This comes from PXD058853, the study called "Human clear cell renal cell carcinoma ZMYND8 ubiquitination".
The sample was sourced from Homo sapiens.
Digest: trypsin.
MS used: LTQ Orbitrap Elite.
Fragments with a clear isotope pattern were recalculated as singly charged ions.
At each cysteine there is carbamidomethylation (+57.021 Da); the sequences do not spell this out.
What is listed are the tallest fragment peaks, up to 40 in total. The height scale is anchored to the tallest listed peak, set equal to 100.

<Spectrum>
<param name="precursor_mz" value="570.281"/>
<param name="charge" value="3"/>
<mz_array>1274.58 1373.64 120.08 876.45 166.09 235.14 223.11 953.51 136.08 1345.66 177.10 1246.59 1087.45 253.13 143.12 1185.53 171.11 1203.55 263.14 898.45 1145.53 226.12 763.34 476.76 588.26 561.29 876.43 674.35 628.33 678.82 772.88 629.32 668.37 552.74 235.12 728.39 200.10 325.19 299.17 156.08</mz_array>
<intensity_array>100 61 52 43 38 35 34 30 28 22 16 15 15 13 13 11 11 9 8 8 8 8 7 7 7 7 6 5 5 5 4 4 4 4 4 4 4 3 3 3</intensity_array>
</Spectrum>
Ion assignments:
  166.09 y1
  223.11 y2
  171.11 b2
  299.17 b3
  628.33 b6
  1145.53 b10
  1274.58 b11
  1373.64 b12
  674.35 y6-H2O
  678.82 b12-NH3^2+
  143.12 a2
  1345.66 a12
  200.10 internal-AQ
  120.08 F immonium
Best hit: VAQSIEDHHQEVIGF
Estimated probability: 99%
Mods: none
Elemental formula: C75H113N21O25
Intensity explained: 54%
Cleavages seen: 8 of 14
Protein: Constitutive coactivator of PPAR-gamma-like protein 1 (FAM120A, Q9NZB2)
Specificity: one end was not made by the enzyme
Order taken from the database: V1-A2, S4-E6, D7-Q10